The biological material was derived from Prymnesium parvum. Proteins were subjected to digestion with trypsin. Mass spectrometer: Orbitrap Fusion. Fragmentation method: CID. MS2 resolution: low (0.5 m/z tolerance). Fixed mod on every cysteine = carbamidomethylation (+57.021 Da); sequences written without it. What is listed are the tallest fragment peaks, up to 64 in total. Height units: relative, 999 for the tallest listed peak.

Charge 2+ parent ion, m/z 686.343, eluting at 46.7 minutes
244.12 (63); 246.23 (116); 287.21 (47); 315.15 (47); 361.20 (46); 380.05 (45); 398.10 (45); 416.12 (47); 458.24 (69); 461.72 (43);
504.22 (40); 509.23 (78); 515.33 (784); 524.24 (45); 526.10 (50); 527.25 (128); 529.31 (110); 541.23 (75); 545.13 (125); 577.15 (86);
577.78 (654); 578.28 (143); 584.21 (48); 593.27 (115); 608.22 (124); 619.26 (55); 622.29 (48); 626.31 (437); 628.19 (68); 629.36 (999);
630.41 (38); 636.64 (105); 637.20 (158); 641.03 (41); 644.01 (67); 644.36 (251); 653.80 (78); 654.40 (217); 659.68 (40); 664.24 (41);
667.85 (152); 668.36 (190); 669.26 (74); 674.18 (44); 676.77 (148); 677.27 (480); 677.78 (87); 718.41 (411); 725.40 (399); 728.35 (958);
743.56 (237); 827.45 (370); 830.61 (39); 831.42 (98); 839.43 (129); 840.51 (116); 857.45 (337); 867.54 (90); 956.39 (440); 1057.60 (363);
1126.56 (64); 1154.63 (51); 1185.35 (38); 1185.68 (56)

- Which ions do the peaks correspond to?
  y2 = 246.23; y3 = 361.20; y5 = 515.33; y6 = 629.36; y7 = 728.35; y8 = 827.45; y9 = 956.39; y10 = 1057.60; y10²⁺ = 529.31; y12 = 1185.68; y12²⁺ = 593.27; b3 = 244.12; b4 = 315.15; b5 = 416.12; b6 = 545.13; b7 = 644.36; b8 = 743.56; b9 = 857.45; b12 = 1126.56; b5-H2O = 398.10; b6-H2O = 527.25; b7-H2O = 626.31; b8-H2O = 725.40; b9-H2O = 839.43; a4 = 287.21; precursor-H2O²⁺ = 677.27; y6 isotope = 630.41

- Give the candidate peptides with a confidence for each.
  SVGATEVVNPGDAR
ID confidence: very high, 99%

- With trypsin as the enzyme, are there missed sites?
  None.

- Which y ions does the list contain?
  y2, y3, y5, y6, y7, y8, y9, y10 and y12.